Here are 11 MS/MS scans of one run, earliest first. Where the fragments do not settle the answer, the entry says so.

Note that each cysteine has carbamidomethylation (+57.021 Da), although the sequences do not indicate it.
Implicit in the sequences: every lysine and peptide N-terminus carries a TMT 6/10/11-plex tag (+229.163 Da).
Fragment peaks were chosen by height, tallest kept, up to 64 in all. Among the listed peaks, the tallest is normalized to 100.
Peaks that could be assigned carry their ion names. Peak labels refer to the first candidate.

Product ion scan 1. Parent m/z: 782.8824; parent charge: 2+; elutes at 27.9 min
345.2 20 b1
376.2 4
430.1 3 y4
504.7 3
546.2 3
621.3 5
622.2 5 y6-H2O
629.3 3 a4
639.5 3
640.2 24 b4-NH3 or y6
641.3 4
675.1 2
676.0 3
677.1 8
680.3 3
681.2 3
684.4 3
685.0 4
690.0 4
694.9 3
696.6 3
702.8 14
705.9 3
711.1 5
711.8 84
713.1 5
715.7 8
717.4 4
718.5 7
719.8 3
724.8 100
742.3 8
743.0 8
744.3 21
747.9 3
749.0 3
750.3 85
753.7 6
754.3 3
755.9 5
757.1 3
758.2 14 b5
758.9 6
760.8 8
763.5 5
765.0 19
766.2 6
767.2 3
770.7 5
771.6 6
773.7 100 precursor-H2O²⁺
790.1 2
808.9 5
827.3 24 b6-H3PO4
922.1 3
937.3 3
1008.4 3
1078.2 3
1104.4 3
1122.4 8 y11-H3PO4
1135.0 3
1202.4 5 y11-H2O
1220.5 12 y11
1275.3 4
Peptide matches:
1) DPSQTS(ph)PLGTPR: 90%
Modifications: phosphorylation on S6; Monoisotopic mass: 1563.7497 Da; Order taken from the database: P2-T5, S6-L8, G9-R12

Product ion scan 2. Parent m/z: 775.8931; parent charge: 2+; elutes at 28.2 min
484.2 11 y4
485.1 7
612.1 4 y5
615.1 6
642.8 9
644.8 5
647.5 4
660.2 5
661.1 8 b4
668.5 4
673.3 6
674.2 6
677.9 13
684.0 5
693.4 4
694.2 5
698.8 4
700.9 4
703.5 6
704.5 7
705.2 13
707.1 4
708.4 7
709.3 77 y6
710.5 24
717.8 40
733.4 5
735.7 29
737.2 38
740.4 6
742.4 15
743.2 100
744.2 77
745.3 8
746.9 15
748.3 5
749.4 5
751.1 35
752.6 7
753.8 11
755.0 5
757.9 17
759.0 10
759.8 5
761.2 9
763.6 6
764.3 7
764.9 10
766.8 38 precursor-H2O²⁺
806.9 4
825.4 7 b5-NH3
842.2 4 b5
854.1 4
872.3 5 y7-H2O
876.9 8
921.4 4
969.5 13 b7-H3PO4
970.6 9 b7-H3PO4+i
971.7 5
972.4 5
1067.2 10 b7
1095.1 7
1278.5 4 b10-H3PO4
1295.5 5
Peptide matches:
1) QSSET(ph)PQPVLR: 70%
2) QSS(ph)ETPQPVLR: 15%
3) QS(ph)SETPQPVLR: 10%

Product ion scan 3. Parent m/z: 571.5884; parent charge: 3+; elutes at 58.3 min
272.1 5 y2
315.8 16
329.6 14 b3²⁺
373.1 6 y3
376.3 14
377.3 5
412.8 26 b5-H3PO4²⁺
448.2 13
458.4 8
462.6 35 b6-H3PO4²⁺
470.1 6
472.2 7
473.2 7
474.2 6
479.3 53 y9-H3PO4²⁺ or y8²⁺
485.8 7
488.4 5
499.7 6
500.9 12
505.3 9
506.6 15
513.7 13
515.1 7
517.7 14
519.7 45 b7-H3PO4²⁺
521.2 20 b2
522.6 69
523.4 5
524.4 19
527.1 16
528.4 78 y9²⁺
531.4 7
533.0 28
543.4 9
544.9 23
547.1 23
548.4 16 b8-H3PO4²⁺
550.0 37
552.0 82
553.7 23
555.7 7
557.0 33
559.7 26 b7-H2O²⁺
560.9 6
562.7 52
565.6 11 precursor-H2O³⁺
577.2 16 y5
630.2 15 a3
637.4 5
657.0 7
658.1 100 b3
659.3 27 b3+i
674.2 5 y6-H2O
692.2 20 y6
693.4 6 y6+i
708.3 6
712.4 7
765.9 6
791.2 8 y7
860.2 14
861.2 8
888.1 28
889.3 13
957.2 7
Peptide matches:
1) MCHPS(ph)VDGFTPR: 95%
Modifications: phosphorylation on S5; Monoisotopic mass: 1711.7415 Da; Order taken from the database: M1-C2, P4-S5, G8-F9, P11-R12

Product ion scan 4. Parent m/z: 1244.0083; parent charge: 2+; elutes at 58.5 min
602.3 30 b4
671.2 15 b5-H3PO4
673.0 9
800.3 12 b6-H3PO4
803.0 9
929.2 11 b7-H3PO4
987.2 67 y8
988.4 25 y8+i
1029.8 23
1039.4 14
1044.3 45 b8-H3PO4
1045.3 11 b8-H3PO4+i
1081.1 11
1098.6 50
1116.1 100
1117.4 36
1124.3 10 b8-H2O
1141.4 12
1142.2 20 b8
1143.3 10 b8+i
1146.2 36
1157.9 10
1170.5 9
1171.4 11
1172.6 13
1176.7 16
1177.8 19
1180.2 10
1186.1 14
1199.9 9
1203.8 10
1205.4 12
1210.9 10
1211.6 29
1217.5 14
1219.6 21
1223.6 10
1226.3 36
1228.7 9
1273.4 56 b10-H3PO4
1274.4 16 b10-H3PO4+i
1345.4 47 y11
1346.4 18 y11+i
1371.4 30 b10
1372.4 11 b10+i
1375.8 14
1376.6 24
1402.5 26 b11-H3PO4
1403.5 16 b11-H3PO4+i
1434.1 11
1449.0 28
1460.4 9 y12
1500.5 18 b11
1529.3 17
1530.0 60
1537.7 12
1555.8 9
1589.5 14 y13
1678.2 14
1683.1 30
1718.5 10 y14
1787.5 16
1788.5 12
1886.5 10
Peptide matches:
1) VSADS(ph)EEDNDEPSPTEWDR: 90%
Modifications: phosphorylation on S5; Monoisotopic mass: 2485.9961 Da; Order taken from the database: V1-D4, N9-D10, P12-R19

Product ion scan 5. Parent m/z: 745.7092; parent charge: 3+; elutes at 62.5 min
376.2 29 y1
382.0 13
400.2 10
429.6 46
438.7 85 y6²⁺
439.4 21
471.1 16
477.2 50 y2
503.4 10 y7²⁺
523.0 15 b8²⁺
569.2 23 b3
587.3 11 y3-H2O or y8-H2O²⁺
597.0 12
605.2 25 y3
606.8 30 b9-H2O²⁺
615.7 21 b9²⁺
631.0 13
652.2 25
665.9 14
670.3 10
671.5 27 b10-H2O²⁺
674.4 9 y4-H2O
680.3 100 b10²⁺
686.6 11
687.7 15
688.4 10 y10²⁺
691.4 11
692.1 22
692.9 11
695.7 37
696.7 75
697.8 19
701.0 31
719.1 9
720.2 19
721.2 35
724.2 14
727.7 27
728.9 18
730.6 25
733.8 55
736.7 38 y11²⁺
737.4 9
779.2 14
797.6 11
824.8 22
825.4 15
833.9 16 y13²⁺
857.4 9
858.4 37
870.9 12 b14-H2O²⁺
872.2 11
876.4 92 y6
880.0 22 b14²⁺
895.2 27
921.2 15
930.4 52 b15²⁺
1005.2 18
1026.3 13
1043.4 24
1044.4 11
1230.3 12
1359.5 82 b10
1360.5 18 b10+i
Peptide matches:
1) GTT(ph)PPPPSWEPSSQTK: 70%
2) GT(ph)TPPPPSWEPSSQTK: 25%

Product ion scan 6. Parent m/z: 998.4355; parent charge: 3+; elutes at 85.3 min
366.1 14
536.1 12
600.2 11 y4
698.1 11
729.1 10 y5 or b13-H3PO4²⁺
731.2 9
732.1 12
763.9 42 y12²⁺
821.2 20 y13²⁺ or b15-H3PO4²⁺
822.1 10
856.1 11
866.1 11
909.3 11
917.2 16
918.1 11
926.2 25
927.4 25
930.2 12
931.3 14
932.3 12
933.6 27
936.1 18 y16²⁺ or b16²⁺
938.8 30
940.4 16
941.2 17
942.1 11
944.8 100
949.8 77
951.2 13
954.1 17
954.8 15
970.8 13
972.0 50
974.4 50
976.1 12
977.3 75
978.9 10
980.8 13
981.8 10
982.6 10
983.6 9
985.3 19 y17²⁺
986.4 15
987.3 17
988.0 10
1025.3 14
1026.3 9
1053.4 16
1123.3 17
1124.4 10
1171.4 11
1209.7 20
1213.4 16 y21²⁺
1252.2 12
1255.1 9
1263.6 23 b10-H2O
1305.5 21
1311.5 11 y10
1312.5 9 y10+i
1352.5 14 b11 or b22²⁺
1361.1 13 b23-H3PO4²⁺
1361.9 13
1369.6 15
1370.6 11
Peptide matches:
1) TAS(ph)NIIDVSAADSQGMEQHEYM(ox)DR: 45%
2) TASNIIDVS(ph)AADSQGMEQHEYM(ox)DR: 35%
3) T(ph)ASNIIDVSAADSQGMEQHEYM(ox)DR: 15%

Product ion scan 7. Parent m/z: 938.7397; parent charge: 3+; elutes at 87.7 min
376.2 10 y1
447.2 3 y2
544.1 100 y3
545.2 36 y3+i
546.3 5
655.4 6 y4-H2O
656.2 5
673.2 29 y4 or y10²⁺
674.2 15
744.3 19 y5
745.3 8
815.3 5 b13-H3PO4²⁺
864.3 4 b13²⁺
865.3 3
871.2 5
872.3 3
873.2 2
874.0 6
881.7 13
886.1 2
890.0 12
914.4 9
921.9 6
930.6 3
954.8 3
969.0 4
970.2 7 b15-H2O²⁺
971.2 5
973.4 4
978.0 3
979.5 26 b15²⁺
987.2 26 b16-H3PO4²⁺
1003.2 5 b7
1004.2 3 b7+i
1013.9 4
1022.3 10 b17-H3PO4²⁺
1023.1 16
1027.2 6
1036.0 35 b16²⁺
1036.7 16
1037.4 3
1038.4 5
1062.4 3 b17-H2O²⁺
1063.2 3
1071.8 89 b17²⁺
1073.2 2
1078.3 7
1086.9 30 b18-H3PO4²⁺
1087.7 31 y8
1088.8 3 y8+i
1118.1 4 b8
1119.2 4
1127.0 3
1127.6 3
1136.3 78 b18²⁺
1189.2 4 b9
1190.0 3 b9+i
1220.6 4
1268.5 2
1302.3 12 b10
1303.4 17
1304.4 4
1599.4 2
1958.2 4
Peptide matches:
1) YAGS(ph)GEEDALS(ph)EEDDLAEPAK: 99%
Modifications: phosphorylation on S4 and phosphorylation on S11; Monoisotopic mass: 2813.1975 Da; Order taken from the database: Y1-E7, S11-E13

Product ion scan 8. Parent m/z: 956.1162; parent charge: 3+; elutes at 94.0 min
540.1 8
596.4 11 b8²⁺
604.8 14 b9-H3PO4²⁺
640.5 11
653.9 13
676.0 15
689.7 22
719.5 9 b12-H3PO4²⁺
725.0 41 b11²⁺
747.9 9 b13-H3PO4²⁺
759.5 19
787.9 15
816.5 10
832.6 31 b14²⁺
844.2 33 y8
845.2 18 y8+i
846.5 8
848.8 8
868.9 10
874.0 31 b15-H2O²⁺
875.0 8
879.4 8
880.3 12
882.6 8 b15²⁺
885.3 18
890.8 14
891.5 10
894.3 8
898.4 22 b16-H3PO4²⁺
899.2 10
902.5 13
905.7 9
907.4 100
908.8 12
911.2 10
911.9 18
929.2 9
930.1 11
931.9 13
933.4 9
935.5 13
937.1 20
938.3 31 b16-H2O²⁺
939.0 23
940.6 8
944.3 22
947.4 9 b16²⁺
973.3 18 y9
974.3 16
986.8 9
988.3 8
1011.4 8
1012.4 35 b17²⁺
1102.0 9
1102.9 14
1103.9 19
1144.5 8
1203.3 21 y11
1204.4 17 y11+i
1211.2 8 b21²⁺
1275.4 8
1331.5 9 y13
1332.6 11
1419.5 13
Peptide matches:
1) S(ph)NSTEHLLDAASGATEEPTEATLGR: 45%
2) SNS(ph)TEHLLDAASGATEEPTEATLGR: 30%
3) SNST(ph)EHLLDAASGATEEPTEATLGR: 25%

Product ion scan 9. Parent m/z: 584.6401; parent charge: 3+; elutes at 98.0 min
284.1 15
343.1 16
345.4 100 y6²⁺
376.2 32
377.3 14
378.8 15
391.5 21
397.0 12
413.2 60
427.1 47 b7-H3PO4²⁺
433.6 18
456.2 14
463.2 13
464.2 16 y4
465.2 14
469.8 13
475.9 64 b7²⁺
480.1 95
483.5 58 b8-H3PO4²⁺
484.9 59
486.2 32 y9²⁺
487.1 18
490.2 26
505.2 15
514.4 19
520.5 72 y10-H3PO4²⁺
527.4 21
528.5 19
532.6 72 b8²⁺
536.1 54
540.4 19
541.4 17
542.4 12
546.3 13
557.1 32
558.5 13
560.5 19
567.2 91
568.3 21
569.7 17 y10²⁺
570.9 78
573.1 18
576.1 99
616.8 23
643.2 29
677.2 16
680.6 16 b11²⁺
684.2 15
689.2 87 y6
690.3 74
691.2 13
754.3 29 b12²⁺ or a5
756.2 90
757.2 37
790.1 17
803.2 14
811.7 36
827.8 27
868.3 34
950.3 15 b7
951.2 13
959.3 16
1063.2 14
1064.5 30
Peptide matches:
1) LASNS(ph)PALPQAFAR: 75%
2) LAS(ph)NSPALPQAFAR: 15%

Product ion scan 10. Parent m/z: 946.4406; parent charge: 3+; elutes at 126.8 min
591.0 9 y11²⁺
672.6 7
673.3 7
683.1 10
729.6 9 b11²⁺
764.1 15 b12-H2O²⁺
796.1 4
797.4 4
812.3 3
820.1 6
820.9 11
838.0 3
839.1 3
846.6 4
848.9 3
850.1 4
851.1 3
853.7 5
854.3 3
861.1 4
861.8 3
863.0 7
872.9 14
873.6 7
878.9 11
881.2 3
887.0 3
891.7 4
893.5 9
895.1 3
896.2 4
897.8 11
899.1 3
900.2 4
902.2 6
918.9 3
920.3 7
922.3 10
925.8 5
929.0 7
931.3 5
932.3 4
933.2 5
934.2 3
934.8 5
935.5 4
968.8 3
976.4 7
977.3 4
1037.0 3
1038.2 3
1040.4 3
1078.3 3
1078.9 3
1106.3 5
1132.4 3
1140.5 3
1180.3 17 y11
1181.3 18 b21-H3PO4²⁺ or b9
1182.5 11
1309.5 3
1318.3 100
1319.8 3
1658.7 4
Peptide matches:
1) APS(ph)PPTTYGYISIPTCSGLADM(ox)GR: 25%
2) APSPPTTYGYIS(ph)IPTCSGLADM(ox)GR: 10%
3) APSPPTTY(ph)GYISIPTCSGLADM(ox)GR: 10%
4) APSPPTTYGYISIPTCS(ph)GLADM(ox)GR: 5%

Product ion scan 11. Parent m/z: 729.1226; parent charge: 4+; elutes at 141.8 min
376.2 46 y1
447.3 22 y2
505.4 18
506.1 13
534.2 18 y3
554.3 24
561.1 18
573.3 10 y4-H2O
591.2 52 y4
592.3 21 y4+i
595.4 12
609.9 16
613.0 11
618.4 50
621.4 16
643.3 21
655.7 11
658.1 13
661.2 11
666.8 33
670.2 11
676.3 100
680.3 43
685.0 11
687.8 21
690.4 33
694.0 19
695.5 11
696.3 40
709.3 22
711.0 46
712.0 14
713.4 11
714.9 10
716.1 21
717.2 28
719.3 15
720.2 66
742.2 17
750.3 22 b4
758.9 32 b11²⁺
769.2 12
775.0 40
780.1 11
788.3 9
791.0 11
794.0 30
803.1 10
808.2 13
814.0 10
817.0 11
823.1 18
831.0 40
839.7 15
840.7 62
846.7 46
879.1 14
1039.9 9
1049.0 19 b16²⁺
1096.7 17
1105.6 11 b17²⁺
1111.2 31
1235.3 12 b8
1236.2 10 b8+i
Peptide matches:
1) DYEIENQNPLAS(ph)PTNTLLGSAK: 70%
2) DYEIENQNPLASPT(ph)NTLLGSAK: 15%
3) DYEIENQNPLASPTNT(ph)LLGSAK: 10%

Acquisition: The sample was sourced from Mus musculus. Recorded for this sample: strain: Collaborative Cross strains (mixed in multiplex); material: liver; treatment: fasted 6 hours; extract: Fe-NTA phosphopeptide enrichment; multiplexed samples: male and female mice of 58 Collaborative Cross strains plus pooled reference. The digest was prepared with trypsin. Peptides were fragmented with CID. Expect fragment mass errors of up to 0.5 m/z.